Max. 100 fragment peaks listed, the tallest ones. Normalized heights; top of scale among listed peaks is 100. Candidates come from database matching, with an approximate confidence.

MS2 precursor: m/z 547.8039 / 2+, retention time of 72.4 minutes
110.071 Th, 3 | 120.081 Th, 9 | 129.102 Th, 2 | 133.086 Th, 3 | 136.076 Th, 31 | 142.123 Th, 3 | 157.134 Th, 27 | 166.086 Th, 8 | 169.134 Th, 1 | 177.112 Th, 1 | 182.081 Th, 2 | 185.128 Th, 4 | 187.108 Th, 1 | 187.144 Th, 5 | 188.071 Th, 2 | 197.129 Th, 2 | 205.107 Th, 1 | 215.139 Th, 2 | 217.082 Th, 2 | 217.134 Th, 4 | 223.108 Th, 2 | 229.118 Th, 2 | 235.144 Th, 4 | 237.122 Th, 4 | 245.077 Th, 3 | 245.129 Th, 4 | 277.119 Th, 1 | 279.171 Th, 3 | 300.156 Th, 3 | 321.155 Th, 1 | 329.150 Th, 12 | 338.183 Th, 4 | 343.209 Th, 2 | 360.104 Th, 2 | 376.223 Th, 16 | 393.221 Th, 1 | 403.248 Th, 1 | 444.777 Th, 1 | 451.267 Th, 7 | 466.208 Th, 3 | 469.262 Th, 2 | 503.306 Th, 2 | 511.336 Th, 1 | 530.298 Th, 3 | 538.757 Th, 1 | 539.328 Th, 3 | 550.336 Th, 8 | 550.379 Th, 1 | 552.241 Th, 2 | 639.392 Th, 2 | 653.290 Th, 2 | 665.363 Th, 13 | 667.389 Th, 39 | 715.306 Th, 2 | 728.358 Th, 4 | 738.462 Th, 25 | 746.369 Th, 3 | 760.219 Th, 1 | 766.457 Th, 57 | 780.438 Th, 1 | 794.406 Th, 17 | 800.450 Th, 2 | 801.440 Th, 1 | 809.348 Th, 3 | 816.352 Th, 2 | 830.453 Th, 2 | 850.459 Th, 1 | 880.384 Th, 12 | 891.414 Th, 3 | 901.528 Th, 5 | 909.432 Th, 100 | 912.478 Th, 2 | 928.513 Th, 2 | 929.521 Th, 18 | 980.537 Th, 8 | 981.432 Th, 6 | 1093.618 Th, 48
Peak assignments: 120.081 -> imm(F), 136.076 -> imm(Y), 166.086 -> y1, 187.108 -> b2, 329.150 -> y2, 343.209 -> b3, 511.336 -> a5, 539.328 -> b5, 639.392 -> a6, 667.389 -> b6, 738.462 -> a7, 766.457 -> b7, 901.528 -> a8, 929.521 -> b8
Candidate: VSRPVQVYF
Match confidence: 99%
Elemental formula: C52H79N13O13
Backbone bonds with an ion: 6 of 8
Protein: Nuclear factor of activated T-cells, cytoplasmic 4 (NFATC4, Q14934)
Position in protein: 658-666
Protein's organism: Homo sapiens
Observed mass: 1093.593 Da
Probable co-eluting peptide: AIDEDVLRY [z=2] - 182.081 -> y1, 185.128 -> b2, 300.156 -> b3, 338.183 -> y2, 451.267 -> y3, 550.336 -> y4, 665.363 -> y5, 794.406 -> y6, 909.432 -> y7, 912.478 -> b8

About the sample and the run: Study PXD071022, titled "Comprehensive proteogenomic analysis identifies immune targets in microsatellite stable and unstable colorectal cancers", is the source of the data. Sample source (organism): Homo sapiens. Recorded for this sample: material: primary tumor tissue (colon); clinical group: colorectal adenocarcinoma; extract: HLA class I peptides (W6/32 immunoprecipitation). The peptides were not produced by a protease digestion step. Tandem mass spectra were obtained on Orbitrap Ascend.